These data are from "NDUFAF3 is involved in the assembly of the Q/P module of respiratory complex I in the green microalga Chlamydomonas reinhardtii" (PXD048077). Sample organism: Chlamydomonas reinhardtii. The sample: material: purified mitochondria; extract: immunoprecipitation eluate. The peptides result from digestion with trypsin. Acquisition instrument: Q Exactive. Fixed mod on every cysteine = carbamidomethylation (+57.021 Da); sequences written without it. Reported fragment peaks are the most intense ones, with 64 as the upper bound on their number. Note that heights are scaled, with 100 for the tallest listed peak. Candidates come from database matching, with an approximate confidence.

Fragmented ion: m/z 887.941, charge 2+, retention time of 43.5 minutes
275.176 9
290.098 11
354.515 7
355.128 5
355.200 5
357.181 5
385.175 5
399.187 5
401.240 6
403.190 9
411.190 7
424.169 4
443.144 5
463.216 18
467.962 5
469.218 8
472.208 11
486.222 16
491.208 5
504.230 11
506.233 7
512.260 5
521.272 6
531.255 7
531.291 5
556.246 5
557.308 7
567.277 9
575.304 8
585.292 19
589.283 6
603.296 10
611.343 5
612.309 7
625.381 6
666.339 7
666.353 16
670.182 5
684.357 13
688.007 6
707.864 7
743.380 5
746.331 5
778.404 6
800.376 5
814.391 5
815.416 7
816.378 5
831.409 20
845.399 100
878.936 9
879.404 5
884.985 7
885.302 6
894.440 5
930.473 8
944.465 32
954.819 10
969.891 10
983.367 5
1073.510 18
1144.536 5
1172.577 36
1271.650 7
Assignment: SDSLTVVEVPEGVDSNK (0.99)
Modifications: none
Elemental formula: C74H123N19O31
Calculated monoisotopic mass: 1773.8632 Da
Explained intensity: 56%
Bonds covered: 7 of 16
Order not fixed by the main ion series: S1-S3, L4-T5, P10-V13, D14-K17
Peaks accounted for: 290.098 [b3]; 385.175 [b4-H2O]; 401.240 [int SLTV]; 463.216 [y4]; 486.222 [b5-H2O]; 504.230 [b5]; 575.304 [a6]; 585.292 [b6-H2O]; 603.296 [b6]; 684.357 [b7-H2O]; 743.380 [y14^2+]; 778.404 [y15-NH3^2+]; 831.409 [b8]; 845.399 [y8]; 878.936 [precursor-H2O^2+]; 930.473 [b9]; 944.465 [y9]; 1073.510 [y10]; 1172.577 [y11]; 1271.650 [y12]